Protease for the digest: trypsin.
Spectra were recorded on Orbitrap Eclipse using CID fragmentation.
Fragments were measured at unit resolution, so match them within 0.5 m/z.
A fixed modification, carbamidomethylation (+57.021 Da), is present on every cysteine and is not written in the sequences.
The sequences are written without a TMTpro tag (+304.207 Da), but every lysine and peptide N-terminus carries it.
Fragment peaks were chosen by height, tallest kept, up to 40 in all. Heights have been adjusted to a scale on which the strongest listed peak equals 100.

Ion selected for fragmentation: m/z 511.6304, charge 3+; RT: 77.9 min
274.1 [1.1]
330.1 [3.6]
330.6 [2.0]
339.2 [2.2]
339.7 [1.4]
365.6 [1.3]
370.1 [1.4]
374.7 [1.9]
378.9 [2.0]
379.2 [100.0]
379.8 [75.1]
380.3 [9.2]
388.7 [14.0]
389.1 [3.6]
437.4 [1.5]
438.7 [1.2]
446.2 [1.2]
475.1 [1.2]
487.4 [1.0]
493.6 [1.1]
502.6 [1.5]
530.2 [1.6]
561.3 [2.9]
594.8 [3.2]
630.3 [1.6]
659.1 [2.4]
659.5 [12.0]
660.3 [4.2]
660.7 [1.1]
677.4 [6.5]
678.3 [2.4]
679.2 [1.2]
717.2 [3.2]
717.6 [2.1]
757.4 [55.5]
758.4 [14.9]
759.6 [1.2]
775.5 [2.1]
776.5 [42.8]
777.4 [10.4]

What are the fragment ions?
561.3 (y5); 330.6 (y6++); 757.4 (y7); 379.2 (y7++); 677.4 (b3); 776.5 (b4); 388.7 (b4++); 594.8 (b8++); 659.5 (b3-H2O); 678.3 (b3 M+1); 777.4 (b4 M+1)

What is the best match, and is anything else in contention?
VWSVPVDTAVR
How sure: 0.99
Other contenders: none